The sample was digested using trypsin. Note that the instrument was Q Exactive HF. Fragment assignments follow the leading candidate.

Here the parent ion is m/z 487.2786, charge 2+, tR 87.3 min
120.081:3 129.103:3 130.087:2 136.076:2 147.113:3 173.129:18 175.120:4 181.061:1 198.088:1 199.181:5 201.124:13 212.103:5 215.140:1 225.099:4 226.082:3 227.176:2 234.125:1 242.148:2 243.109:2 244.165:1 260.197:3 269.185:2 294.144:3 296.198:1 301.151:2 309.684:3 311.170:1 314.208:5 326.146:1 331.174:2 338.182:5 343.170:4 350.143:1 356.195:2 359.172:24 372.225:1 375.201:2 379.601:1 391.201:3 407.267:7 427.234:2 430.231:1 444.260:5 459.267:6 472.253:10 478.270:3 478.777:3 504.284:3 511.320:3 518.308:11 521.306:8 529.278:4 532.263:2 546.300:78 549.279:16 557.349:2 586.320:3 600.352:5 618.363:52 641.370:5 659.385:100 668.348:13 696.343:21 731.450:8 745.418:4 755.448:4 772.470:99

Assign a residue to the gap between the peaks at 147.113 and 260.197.
A residue mass of 113.084, that of leucine or isoleucine (L/I), matches the observed gap of 113.084.

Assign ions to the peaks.
147.113 (y1 +K) | 260.197 (y2 +I) | 407.267 (y3 +F) | 521.306 (y4 +N) | 618.363 (y5 +P) | 309.684 (y5 2+) | 731.450 (y6 +L) | 243.109 (b2 +QN) | 356.195 (b3 +L) | 129.103 (y1-H2O) | 130.087 (y1-NH3) | 504.284 (y4-NH3) | 225.099 (b2-H2O) | 226.082 (b2-NH3) | 338.182 (b3-H2O) | 549.279 (b5-H2O) | 696.343 (b6-H2O) | 478.270 (p-H2O 2+) | 359.172 (internal-PNF) | 375.201 (internal-NFI) | 472.253 (internal-LPNF) | 120.081 (immonium F)

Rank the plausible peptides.
QNLPNFIK, high, 99%
Probably co-isolated: SLLLSVNAR (2+, m/z 486.80): 175.120 (y1) | 201.124 (b2) | 314.208 (b3) | 459.267 (y4) | 546.300 (y5) | 659.385 (y6) | 772.470 (y7)